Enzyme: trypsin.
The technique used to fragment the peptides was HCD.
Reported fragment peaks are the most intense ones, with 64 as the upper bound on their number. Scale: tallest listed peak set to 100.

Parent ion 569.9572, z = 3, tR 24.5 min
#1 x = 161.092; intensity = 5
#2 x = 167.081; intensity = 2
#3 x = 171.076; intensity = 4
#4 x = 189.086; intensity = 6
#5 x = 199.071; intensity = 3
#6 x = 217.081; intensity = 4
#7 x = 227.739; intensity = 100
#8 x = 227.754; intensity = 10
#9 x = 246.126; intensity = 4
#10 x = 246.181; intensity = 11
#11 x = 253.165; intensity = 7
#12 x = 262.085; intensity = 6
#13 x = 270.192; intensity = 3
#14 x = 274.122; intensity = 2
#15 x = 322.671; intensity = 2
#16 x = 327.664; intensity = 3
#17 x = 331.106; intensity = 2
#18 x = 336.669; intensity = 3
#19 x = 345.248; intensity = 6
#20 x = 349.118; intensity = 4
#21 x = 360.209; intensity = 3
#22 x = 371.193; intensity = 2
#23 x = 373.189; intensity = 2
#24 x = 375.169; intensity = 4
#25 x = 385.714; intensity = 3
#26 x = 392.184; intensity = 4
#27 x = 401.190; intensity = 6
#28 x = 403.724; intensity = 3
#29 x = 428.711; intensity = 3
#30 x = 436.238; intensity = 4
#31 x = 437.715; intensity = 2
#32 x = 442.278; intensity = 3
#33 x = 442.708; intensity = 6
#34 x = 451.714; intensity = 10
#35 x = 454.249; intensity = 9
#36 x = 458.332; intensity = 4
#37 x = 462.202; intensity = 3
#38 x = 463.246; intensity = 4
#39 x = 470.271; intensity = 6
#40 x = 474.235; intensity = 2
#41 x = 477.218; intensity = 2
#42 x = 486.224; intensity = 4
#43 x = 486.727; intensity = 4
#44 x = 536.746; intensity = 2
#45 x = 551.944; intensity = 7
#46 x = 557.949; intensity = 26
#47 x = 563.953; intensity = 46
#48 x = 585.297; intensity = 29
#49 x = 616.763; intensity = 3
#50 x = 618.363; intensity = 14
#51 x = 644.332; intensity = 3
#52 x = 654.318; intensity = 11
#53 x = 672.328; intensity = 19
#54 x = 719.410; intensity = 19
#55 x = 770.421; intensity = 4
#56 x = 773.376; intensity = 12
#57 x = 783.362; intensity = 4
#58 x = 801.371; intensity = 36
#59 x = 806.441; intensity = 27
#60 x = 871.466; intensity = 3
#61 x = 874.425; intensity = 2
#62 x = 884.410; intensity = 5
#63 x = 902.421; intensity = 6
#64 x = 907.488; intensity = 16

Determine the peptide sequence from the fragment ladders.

At charge 3+, a precursor m/z of 569.9572 gives a neutral mass of 1706.850 Da.

y ladder, starting at 19.018 for water plus a proton, read from the C-terminus:
y2 246.181: +227.163 = a gap (could be K + V, in either order)
y3 345.248: +99.067 = V
y4 458.332: +113.084 = L/I
y5 618.363: +160.031 = C(+57.02)
y6 719.410: +101.047 = T
y7 806.441: +87.031 = S
y8 907.488: +101.047 = T
Last y ion to whole peptide (MH+): 800.37 = a stretch of undetermined residues

Series: b; read from: N-terminus; start: a proton (1.007):
b2 270.192: +269.185 = a gap (could be L/I + R, in either order)
b4 470.271: +200.079 = a gap (could be A + E, in either order)
b5 585.297: +115.026 = D
b6 672.328: +87.031 = S
b7 801.371: +129.043 = E
b8 902.421: +101.050 = T

So far the sequence reads [269.185][200.079]DSETSTC(+57.02)LV[227.163], with masses in place of the unread parts. L stands for leucine or isoleucine, which have the same mass.

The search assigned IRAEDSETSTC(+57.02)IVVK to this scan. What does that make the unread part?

Gap 269.185 -> IR (269.185)
Gap 200.079 -> AE (200.080)
Gap 227.163 -> VK (227.163)
The whole peptide comes to 1706.851 Da, against 1706.850 measured.

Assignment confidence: 99%
Identified fragments:
* 161.092 = int(TS-CO)
* 171.076 = int(TS-H2O)
* 189.086 = int(TS)
* 199.071 = int(SE-H2O)
* 217.081 = int(SE)
* 246.126 = int(C(+57.02)I-CO)
* 246.181 = y2+
* 253.165 = b2-NH3+
* 262.085 = int(TC(+57.02))
* 270.192 = b2+
* 274.122 = int(C(+57.02)I)
* 327.664 = b6-H2O++
* 331.106 = int(STC(+57.02)-H2O)
* 336.669 = b6++
* 345.248 = y3+
* 349.118 = int(STC(+57.02))
* 360.209 = y6++
* 373.189 = int(C(+57.02)IV)
* 375.169 = int(TC(+57.02)I)
* 392.184 = b7-H2O++
* 401.190 = b7++
* 403.724 = y7++
* 442.278 = a4+
* 442.708 = b8-H2O++
* 451.714 = b8++
* 454.249 = y8++
* 458.332 = y4+
* 462.202 = int(STC(+57.02)I)
* 470.271 = b4+
* 474.235 = int(TC(+57.02)IV)
* 486.224 = b9-H2O++
* 486.727 = b9-H2O++ isotope
* 536.746 = b10-H2O++
* 563.953 = p-H2O+++
* 585.297 = b5+
* 616.763 = b11-H2O++
* 618.363 = y5+
* 644.332 = a6+
* 654.318 = b6-H2O+
* 672.328 = b6+
* 719.410 = y6+
* 773.376 = a7+
* 783.362 = b7-H2O+
* 801.371 = b7+
* 806.441 = y7+
* 874.425 = a8+
* 884.410 = b8-H2O+
* 902.421 = b8+
* 907.488 = y8+